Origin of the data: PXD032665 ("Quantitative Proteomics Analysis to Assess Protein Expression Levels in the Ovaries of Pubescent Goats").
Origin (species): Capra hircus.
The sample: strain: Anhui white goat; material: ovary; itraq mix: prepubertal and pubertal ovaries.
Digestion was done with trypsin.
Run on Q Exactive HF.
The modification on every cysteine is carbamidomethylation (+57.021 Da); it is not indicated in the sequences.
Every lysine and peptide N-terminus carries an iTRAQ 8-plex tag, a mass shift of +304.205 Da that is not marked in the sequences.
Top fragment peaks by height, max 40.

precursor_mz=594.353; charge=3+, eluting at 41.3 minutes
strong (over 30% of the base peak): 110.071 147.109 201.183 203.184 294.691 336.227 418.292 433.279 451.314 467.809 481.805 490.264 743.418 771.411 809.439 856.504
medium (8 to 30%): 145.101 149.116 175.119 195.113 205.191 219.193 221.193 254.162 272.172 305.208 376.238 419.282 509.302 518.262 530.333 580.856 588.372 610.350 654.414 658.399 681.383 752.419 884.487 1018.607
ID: GFTAAGILSAHK, very high, 99%
PTMs: only the fixed ones | Intensity explained: 27% | Bond coverage: 7 of 11
Peak identities:
* 110.071 = immonium H
* 809.439 = b6
* 451.314 = y1
* 294.691 = y2++
* 305.208 = tag ion
* 681.383 = b4
* 588.372 = y2
* 509.302 = b2
* 752.419 = b5
* 610.350 = b3